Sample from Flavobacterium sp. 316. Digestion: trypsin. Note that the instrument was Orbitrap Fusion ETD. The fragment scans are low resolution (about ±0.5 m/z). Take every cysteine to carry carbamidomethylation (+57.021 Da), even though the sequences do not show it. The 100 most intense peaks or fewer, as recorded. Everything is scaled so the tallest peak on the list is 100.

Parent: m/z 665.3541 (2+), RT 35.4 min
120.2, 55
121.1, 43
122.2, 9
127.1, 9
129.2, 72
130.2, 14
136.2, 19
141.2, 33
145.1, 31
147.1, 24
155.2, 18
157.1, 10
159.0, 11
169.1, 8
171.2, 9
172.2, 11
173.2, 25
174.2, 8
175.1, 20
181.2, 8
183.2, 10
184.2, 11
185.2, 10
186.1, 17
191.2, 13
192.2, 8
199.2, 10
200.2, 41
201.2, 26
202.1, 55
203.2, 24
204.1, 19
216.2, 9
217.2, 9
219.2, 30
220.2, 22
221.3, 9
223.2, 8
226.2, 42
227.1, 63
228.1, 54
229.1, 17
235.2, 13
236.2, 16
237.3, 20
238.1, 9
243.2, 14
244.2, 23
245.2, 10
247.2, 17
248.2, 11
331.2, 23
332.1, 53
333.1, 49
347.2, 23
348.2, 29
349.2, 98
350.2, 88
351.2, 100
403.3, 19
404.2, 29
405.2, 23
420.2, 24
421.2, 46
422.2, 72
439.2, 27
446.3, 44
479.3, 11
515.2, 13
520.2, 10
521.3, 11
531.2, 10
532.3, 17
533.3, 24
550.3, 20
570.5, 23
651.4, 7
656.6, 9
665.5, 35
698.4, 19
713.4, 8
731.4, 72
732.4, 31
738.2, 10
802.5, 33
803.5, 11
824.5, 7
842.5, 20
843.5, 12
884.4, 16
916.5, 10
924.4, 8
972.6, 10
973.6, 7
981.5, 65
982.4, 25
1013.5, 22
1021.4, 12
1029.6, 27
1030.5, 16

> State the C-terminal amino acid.
K = lysine.

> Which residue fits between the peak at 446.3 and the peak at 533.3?
They sit 87.0 apart, and that matches serine (S) (residue mass 87.0).

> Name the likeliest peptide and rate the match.
- TAQGGIAPTSPTTK, 99%

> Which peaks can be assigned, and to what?
y1 147.1, y2 248.2, y3 349.2, y4 446.3, y5 533.3, y7 731.4, y8 802.5, y10 972.6, y11 1029.6, b2 173.2, b11 981.5, y1-H2O 129.2, y3-H2O 331.2, y7-H2O 713.4, b2-H2O 155.2, a2 145.1, prec-H2O 2+ 656.6, y7 M+1 732.4, y8 M+1 803.5, y10 M+1 973.6, b11 M+1 982.4, y11 M+1 1030.5

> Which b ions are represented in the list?
b2 and b11.